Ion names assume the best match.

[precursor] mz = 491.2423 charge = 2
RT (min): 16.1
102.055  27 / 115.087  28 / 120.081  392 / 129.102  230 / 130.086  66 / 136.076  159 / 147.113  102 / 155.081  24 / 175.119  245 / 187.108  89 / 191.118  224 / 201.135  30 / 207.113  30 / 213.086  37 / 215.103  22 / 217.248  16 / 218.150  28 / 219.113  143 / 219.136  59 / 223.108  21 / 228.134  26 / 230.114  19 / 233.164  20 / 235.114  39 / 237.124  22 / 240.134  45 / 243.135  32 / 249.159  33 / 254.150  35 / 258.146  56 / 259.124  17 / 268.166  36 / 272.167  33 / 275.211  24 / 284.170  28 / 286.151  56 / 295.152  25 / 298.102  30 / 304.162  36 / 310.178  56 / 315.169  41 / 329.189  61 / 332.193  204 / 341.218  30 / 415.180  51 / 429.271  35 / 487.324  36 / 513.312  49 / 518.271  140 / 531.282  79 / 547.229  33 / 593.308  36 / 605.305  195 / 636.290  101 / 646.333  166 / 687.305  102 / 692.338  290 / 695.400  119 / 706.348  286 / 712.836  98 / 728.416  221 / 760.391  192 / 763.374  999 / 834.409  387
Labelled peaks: y1 +K at 147.113, y3 +GQ at 332.193, y4 +W at 518.271, y5 +S at 605.305, y6 +S at 692.338, y7 +A at 763.374, y8 +A at 834.409, b2 +FA at 219.113, y1-H2O at 129.102, y1-NH3 at 130.086, y2-NH3 at 258.146, y3-NH3 at 315.169, a2 at 191.118, internal-AAS at 230.114, immonium F at 120.081
Proposed sequence: FAASSWGQK
How sure: firm, 99%
Share of listed intensity explained: 53%
Cleavages seen: 7 of 8
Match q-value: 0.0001
Precursor neutral mass: 980.470 Da

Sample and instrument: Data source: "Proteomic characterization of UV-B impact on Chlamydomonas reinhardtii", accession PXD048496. Taxon: Chlamydomonas reinhardtii. Sample details: material: cells, membrane-enriched pellet; treatment: control (UV-B blocked); time: 16 h; medium: High Salt Medium. The sample was digested using trypsin. MS used: Q Exactive HF.